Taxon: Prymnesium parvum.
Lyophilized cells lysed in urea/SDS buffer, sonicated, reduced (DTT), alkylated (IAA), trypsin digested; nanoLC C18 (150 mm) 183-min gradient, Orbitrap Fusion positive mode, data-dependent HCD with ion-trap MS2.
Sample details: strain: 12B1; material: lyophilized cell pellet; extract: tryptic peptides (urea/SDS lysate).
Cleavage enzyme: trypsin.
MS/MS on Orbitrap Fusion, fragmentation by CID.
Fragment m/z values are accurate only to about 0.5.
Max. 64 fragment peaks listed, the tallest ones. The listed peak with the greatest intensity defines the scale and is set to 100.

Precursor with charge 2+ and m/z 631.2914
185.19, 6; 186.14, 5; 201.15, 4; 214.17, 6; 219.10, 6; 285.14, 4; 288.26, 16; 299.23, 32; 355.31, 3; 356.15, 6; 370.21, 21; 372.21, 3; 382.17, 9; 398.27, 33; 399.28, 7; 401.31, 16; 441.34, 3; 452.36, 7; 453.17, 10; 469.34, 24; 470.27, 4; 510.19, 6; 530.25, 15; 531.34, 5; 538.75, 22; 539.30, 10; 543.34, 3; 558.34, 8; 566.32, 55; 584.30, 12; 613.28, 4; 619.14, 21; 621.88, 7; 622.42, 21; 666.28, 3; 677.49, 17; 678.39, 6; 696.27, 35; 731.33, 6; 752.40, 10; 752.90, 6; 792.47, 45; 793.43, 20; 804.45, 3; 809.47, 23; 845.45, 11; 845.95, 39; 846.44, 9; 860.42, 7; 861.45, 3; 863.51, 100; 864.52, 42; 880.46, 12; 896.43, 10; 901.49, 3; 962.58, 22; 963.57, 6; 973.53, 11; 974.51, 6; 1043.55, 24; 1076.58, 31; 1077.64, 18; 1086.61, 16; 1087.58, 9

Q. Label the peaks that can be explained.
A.
566.32: y4
792.47: y6-17
696.27: b6
469.34: y3
1043.55: y8
809.47: y6
622.42: p-18^2
880.46: y7
453.17: b4
752.40: y5
382.17: b3
452.36: y3-17
510.19: b5
219.10: b2
470.27: y3+i
201.15: b2-18

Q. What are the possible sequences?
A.
  AM[Oxidation]YAGWPFFR, probability 99%

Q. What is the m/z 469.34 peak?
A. Ion y3 is the peak at m/z 469.34: the last 3 residues (FFR), charge 1+.

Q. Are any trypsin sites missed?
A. None.

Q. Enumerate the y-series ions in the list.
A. y3, y4, y5, y6, y7 and y8.